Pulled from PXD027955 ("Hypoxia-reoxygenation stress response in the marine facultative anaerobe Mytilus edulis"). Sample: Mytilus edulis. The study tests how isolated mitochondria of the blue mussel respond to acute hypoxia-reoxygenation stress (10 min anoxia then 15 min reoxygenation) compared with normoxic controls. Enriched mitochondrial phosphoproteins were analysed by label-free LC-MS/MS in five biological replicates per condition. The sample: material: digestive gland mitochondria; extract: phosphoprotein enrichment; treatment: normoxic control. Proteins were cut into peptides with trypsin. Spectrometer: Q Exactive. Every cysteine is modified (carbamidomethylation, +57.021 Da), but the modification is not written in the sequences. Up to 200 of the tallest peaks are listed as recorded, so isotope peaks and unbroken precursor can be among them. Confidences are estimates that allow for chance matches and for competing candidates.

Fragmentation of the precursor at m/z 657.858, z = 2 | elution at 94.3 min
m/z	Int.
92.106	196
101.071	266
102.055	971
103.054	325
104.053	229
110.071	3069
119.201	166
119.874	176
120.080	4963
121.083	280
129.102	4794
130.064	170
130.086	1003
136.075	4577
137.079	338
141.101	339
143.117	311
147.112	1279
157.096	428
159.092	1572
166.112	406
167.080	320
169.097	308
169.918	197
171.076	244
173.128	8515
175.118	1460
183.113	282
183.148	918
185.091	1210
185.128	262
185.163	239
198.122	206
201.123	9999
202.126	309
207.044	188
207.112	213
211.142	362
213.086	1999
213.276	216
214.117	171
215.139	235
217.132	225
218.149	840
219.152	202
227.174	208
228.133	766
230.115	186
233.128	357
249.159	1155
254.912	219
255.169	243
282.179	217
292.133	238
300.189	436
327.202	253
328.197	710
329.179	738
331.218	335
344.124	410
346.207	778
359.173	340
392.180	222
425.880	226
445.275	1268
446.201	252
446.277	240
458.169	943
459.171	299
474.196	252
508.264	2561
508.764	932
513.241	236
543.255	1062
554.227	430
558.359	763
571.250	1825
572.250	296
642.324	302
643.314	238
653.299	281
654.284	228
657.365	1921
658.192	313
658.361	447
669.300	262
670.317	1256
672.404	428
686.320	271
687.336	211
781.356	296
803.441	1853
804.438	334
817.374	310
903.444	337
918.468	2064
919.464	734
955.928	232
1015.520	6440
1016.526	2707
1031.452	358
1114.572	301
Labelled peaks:
ion	m/z
y1	147.112
y2	218.149
y3	346.207
y4	445.275
y5	558.359
y6	672.404
y7	803.441
y8	918.468
y9	1015.520
y9(2+)	508.264
b2	201.123
b3	300.189
b6	643.314
y1-H2O	129.102
y1-NH3	130.086
y3-H2O	328.197
y3-NH3	329.179
b2-H2O	183.113
b3-H2O	282.179
a2	173.128
int PD-CO	185.091
int PD	213.086
int NL	228.133
int NLV	327.202
int PDM	344.124
int MNL	359.173
int PDMN	458.169
int PDMNL	571.250
int PDMNLV	670.317
Q immonium	101.071
M immonium	104.053
b2 isotope	202.126
y2 isotope	219.152
y4 isotope	446.277
int PDMN isotope	459.171
y9(2+) isotope	508.764
int PDMNL isotope	572.250
y7 isotope	804.438
y8 isotope	919.464
y9 isotope	1016.526
Rank 1: SLVPDMNLVQAK
Conf.: 0.99
Not ruled out: none close
PTMs: none | Calculated mass: 1313.7013 Da | Matched intensity: 63% | Bond coverage: 10 of 11 | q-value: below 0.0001 | Precursor neutral mass: 1313.701 Da